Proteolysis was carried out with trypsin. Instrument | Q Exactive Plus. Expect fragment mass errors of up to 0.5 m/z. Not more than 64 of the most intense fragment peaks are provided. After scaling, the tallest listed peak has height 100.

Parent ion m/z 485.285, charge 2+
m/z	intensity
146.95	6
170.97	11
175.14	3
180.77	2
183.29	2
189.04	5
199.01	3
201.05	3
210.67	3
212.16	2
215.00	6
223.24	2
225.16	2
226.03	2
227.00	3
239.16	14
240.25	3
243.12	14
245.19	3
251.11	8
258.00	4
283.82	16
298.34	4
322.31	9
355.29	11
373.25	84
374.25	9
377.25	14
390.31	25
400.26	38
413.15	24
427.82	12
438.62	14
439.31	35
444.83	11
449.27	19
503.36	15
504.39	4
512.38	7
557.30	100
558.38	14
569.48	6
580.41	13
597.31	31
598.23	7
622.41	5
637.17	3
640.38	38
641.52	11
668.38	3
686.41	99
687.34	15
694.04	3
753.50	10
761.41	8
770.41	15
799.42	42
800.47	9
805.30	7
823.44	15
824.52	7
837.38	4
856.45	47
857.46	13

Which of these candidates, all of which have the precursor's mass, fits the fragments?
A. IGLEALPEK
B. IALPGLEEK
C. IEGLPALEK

The answer is IGLEALPEK, option A. The matched b and y ions number 13 for A, 5 for B and 7 for C.

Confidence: high, 99%
Peaks accounted for: 557.30 is y(5); 686.41 is y(6); 373.25 is y(3); 856.45 is y(8); 799.42 is y(7); 400.26 is y(7)^2; 597.31 is b(6); 413.15 is b(4); 687.34 is y(6)+i; 823.44 is b(8); 558.38 is y(5)+i; 857.46 is y(8)+i; 170.97 is b(2); 800.47 is y(7)+i; 374.25 is y(3)+i; 824.52 is b(8)+i; 598.23 is b(6)+i; 146.95 is y(1); 668.38 is y(6)-H2O